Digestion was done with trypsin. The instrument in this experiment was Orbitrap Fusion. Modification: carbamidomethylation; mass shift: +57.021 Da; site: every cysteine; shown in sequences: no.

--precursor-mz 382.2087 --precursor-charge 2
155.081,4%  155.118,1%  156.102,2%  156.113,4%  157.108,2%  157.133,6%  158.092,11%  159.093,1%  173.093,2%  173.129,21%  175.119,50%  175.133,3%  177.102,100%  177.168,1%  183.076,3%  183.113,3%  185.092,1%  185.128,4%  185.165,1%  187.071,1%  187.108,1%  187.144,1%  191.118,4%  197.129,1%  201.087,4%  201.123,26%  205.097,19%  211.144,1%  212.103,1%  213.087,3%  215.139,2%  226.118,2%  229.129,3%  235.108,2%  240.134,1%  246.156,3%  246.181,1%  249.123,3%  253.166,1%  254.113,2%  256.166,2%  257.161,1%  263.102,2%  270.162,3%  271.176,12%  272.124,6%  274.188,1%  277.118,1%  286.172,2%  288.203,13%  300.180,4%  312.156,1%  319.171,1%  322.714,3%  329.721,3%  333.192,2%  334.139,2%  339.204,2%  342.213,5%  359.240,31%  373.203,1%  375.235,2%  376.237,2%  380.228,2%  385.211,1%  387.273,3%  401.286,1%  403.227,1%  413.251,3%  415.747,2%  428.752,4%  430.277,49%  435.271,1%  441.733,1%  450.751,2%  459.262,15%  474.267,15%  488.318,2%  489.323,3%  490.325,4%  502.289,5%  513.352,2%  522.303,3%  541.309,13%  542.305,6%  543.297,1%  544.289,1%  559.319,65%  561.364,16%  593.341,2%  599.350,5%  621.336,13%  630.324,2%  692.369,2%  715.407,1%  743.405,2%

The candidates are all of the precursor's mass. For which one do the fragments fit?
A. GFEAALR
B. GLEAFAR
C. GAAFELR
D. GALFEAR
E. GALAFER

GFEAALR, labeled A. Matching b and y ions: 7 for A, 2 for B, 2 for C, 2 for D and 1 for E.

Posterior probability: 99%
Ions assigned:
- 175.119: y1+
- 288.203: y2+
- 359.240: y3+
- 430.277: y4+
- 559.319: y5+
- 205.097: b2+
- 334.139: b3+
- 157.108: y1-H2O+
- 158.092: y1-NH3+
- 271.176: y2-NH3+
- 342.213: y3-NH3+
- 413.251: y4-NH3+
- 541.309: y5-H2O+
- 177.102: a2+
- 373.203: precursor-H2O++
- 157.133: int(AL-CO)
- 173.093: int(EA-CO)
- 183.076: int(EA-H2O)
- 185.128: int(AL)
- 201.087: int(EA)
- 249.123: int(FE-CO)
- 254.113: int(EAA-H2O)
- 256.166: int(AAL)
- 272.124: int(EAA)
- 277.118: int(FE)
- 385.211: int(EAAL)